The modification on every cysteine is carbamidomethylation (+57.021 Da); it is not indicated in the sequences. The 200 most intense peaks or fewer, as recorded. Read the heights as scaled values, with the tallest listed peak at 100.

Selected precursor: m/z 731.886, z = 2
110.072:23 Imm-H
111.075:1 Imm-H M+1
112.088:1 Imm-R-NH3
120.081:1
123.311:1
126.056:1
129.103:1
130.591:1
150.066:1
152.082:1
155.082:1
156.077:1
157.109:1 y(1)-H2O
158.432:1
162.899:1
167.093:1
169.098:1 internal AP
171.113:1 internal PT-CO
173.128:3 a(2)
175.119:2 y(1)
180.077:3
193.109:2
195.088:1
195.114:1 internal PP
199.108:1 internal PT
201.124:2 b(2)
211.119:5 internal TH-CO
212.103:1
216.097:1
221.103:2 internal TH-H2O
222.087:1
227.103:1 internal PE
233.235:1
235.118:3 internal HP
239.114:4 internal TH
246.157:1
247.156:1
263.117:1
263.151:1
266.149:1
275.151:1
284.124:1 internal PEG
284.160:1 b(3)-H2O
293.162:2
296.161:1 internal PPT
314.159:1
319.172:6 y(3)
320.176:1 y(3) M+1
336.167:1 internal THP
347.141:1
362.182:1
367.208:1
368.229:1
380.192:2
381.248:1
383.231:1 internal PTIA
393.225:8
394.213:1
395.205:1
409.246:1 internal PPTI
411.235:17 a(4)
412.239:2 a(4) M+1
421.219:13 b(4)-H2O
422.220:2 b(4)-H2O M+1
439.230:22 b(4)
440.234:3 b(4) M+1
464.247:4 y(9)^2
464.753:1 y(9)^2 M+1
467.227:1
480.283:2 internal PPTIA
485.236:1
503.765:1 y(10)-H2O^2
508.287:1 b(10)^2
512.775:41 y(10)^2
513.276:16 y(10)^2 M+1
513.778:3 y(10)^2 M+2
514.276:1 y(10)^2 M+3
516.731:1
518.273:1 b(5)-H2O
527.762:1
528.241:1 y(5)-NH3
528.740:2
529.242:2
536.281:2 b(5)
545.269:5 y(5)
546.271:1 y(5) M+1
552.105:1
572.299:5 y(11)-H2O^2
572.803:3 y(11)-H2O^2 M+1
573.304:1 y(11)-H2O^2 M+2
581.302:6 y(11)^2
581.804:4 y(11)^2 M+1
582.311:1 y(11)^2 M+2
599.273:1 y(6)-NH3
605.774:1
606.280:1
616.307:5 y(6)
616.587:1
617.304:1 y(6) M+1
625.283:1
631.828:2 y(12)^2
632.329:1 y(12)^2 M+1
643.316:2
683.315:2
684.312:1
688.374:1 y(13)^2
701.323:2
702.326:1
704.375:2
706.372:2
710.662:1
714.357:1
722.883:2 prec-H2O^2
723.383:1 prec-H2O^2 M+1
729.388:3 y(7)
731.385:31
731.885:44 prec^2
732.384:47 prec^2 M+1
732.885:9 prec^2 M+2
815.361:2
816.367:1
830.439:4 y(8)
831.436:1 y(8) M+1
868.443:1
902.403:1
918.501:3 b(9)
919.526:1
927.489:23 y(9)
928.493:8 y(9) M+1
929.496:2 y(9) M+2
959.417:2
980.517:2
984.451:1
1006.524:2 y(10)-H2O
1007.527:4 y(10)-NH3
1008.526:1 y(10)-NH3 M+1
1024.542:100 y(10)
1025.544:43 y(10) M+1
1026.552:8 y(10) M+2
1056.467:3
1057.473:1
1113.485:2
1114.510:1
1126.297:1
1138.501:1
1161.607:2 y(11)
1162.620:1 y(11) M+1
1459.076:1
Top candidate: SLTHPPTIAPEGSR
Est. probability: 99%
Modified residues: none
Matched intensity: 84%
From protein: Probable helicase senataxin (SETX, Q7Z333)
Location: 2472-2485
Protein's organism: Homo sapiens
Precursor neutral mass: 1461.757 Da

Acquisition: The sample material stems from Homo sapiens. Protein cleavage by trypsin. The data were collected using HCD fragmentation.